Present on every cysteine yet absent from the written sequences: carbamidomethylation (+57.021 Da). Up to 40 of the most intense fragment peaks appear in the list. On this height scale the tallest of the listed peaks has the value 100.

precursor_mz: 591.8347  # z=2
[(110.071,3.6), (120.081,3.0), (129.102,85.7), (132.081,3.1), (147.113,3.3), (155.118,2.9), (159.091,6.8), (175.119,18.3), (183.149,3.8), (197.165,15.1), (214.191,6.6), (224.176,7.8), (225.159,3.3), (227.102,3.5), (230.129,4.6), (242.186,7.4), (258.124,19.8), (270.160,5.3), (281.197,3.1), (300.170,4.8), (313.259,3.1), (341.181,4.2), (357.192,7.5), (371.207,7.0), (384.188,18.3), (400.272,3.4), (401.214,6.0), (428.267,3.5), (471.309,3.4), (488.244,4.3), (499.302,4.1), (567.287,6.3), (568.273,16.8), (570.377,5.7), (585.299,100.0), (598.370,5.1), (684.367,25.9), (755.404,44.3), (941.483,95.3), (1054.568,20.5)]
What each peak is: 175.119 is y1, 401.214 is y3, 488.244 is y4, 585.299 is y5, 684.367 is y6, 755.404 is y7, 941.483 is y8, 1054.568 is y9, 242.186 is b2, 428.267 is b3, 499.302 is b4, 598.370 is b5, 384.188 is y3-NH3, 567.287 is y5-H2O, 568.273 is y5-NH3, 224.176 is b2-H2O, 225.159 is b2-NH3, 214.191 is a2, 400.272 is a3, 471.309 is a4, 570.377 is a5, 227.102 is internal-PE, 230.129 is internal-WA-CO, 258.124 is internal-WA, 300.170 is internal-IW, 357.192 is internal-WAV, 371.207 is internal-IWA, 159.091 is immonium W
Proposed sequence: KIWAVPSPER
Confidence in the match: secure
Mods: none
Chemical formula: C55H87N15O14
Theoretical neutral mass: 1181.6557 Da
Error: -0.7 ppm
Intensity explained: 77%
Bonds covered: 8 of 9
Observed mass: 1181.655 Da

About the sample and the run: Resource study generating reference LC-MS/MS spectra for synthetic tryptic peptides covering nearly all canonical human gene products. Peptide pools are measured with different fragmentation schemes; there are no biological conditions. Conditions of this sample: run type: standard. MS2 fragmentation method: HCD. Origin: chemical peptide synthesis.